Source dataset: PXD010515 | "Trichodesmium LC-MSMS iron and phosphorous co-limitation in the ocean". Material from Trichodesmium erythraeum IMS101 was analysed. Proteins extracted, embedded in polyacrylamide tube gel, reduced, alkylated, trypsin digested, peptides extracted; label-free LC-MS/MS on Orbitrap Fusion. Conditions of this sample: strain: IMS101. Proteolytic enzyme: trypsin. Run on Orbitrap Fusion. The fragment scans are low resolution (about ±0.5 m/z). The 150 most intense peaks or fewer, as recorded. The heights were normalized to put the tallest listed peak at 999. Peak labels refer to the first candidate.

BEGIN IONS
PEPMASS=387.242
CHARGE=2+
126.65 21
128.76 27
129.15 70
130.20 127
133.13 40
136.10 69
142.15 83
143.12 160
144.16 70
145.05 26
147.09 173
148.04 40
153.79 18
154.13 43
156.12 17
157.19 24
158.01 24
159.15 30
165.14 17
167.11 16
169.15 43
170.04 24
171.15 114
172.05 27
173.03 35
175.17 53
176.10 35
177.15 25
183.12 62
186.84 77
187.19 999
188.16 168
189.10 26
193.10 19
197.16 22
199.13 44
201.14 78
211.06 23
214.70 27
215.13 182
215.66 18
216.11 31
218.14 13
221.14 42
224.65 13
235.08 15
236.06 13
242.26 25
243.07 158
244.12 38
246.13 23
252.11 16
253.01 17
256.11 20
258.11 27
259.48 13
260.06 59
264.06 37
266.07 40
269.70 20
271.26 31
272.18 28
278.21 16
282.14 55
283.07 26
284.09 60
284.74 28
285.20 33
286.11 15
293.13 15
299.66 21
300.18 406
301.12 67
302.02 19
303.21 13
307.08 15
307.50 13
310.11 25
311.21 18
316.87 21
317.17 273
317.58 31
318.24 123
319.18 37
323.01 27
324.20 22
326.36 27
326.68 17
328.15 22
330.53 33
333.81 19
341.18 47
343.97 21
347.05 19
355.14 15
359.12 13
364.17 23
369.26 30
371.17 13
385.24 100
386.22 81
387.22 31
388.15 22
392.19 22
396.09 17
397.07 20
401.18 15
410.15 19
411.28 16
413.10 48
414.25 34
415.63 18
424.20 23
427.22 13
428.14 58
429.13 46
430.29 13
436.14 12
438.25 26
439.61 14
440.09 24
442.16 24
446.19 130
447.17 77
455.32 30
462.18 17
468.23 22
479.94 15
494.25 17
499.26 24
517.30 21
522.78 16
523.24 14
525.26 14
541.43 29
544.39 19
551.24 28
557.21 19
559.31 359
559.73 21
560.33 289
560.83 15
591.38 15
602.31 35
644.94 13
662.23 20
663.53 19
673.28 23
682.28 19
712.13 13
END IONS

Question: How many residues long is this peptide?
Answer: The peptide is 7 residues long.

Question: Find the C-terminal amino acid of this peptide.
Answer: Lysine, symbol K.

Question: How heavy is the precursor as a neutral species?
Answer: The neutral mass is 772.469 Da, from (m/z − 1.00728) × 2.

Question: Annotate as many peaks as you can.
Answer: 147.09 -> y1, 317.17 -> y3, 446.19 -> y4, 559.31 -> y5, 215.13 -> b2, 328.15 -> b3, 243.07 -> y2-NH3, 197.16 -> b2-H2O, 187.19 -> a2, 300.18 -> a3

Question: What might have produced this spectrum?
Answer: TILEGIK - 0.99

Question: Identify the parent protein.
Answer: GIY-YIG domain-containing protein (Tery_3565, Q10YM5), residues 84 to 90.

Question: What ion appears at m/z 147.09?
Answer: The signal at m/z 147.09 corresponds to y1, namely the last residue (K), charge 1+.

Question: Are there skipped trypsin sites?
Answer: It has none.